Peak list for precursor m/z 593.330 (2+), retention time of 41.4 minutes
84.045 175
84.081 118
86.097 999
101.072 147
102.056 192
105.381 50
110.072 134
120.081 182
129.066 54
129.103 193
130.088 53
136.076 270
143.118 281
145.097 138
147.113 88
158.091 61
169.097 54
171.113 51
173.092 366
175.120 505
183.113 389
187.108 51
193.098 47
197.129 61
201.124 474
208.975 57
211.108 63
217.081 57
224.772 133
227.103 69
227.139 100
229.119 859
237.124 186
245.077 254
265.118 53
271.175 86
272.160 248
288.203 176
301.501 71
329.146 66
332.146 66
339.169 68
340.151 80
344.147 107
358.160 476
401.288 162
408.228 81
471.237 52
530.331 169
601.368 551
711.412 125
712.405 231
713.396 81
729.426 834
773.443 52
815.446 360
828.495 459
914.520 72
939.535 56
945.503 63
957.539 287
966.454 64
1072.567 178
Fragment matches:
ion	m/z
y1+ +R	175.120
y2+ +L	288.203
y3+ +I	401.288
y4+ +E	530.331
y5+ +A	601.368
y6+ +Q	729.426
y7+ +V	828.495
y8+ +E	957.539
y9+ +D	1072.567
b2+ +LD	229.119
b3+ +E	358.160
y1-NH3+	158.091
y2-NH3+	271.175
y6-H2O+	711.412
y6-NH3+	712.405
y8-H2O+	939.535
b2-H2O+	211.108
b3-H2O+	340.151
a2+	201.124
int(DE-CO)	217.081
int(DE)	245.077
int(QAE)	329.146
int(DEV)	344.147
imm. E-H2O	84.045
imm. L/I	86.097
imm. Q	101.072
imm. E	102.056
Proposed sequence: LDEVQAEILR [99%]
Matched intensity: 64%
Bond coverage: 9 of 9
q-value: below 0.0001
From protein: Daunorubicin biosynthesis sensory transduction protein DnrJ (dnrJ, P25048)
Residues: 232-241
Precursor neutral mass: 1184.645 Da
Order not fixed by the main ion series: none

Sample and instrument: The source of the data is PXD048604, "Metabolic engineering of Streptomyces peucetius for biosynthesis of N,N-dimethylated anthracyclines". Species sampled: Streptomyces peucetius subsp. caesius. Enzyme used for proteolysis: trypsin. The instrument in this experiment was Q Exactive HF; ions were fragmented by HCD.